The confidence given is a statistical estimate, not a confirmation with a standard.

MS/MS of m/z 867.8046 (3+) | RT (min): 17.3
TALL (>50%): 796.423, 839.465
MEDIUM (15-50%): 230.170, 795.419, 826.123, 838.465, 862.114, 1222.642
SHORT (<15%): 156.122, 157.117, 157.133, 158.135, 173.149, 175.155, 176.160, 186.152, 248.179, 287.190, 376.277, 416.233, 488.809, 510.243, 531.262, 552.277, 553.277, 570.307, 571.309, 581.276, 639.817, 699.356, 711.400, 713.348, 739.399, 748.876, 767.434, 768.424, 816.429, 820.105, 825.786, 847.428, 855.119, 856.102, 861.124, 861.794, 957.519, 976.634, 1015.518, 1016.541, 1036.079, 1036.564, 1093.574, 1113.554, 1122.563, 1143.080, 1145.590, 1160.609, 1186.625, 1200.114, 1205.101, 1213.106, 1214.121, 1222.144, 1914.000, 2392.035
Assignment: [TMT6plex]-ADDK[TMT6plex]ETC[Carbamidomethyl]FAEE[Carbamidomethyl]GK[TMT6plex]K[TMT6plex]
Confidence: 40%
Other possibilities: -
Observed mass: 2600.392 Da
Fragment ions:
230.170	whole tag
376.277	y1
416.233	b2
488.809	y4++
531.262	b3
639.817	b7++
713.348	b8++
748.876	b9++
861.794	precursor-H2O+++
862.114	precursor-NH3+++
976.634	y4
1036.079	y11++
1093.574	y12++
1113.554	b13++

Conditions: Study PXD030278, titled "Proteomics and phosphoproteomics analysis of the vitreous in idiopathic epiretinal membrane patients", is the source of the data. The sample was prepared from Homo sapiens. Recorded for this sample: material: vitreous humor. Enzymatic digestion was performed using trypsin. Acquisition: HCD on Orbitrap Exploris 480.